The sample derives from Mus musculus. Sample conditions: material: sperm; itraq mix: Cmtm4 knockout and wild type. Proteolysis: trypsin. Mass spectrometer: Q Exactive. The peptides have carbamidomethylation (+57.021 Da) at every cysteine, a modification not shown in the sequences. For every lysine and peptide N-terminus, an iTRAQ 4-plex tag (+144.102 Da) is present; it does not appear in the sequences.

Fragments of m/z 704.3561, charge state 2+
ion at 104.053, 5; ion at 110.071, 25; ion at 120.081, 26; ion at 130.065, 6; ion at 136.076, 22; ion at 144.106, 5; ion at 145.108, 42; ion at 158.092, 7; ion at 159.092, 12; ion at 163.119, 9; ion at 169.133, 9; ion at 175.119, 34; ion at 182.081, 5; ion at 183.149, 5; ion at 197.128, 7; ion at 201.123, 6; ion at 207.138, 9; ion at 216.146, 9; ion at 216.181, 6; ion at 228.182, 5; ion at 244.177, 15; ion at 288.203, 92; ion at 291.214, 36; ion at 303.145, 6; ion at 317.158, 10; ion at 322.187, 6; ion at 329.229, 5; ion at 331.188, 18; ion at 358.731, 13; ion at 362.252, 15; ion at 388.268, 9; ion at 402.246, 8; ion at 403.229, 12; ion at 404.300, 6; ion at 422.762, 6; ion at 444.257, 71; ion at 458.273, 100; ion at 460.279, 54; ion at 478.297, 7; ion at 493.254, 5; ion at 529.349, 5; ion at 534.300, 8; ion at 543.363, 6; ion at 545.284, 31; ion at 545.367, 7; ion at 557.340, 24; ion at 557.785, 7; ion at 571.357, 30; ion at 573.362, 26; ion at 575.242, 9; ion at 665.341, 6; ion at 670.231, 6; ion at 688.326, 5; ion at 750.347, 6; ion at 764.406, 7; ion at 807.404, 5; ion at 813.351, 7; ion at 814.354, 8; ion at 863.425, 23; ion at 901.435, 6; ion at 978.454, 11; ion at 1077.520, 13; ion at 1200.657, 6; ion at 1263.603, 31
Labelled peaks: y1 = 175.119, y2 = 288.203, y3 = 403.229, y6 = 750.347, y7 = 863.425, y8 = 978.454, y9 = 1077.520, b1 = 331.188, b3 = 545.284, y1-NH3 = 158.092, immonium M = 104.053, immonium W = 159.092, cleaved tag = 145.108
Hits: {"WVDLTMDDIR": "99%"}
Mods: only the fixed ones | Elemental formula: C59[13C]3H98N15[15N]O19S | Precursor error: -0.7 ppm | Explained intensity: 29% | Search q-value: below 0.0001 | Species: Mus musculus | Precursor neutral mass: 1406.698 Da | Order not shown by the fragments: T5-D7